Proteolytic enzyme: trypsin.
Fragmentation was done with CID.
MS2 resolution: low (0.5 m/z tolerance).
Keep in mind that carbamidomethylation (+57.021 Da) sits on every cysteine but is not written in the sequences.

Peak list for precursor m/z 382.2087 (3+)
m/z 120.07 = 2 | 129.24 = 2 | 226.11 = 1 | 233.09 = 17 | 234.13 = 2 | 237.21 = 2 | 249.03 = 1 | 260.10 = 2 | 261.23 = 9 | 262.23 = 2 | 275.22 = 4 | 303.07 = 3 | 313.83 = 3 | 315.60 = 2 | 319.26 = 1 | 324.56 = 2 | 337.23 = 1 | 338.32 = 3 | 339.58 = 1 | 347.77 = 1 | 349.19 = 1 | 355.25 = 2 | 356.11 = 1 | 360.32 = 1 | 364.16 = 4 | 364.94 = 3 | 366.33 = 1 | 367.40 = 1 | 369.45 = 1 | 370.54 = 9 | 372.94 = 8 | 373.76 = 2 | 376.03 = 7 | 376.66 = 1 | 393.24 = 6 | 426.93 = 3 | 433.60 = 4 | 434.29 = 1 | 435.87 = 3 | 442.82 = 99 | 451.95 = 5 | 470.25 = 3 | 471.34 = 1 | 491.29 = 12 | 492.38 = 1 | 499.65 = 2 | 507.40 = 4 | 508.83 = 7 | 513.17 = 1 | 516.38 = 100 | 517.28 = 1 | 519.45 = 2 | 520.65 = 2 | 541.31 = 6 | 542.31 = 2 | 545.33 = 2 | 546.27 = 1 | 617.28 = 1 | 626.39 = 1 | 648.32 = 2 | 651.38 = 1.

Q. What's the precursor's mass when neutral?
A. Taking the proton mass 1.00728 off the m/z and then multiplying by 3 gives 1143.604 Da.

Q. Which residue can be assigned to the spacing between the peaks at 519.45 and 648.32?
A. The residue matching the gap of 128.87 is glutamate (E), residue mass 129.04.

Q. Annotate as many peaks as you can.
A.
519.45: y_4+
648.32: y_5+ +E
393.24: y_6++ +H
442.82: y_7++ +V
516.38: y_8++ +F
261.23: b_2+ +IF
313.83: b_5++ +VHE
233.09: a_2+
120.07: imm(F)

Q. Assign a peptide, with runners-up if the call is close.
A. IFVHESERK - 99%

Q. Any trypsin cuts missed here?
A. Uncut after R8; total 1.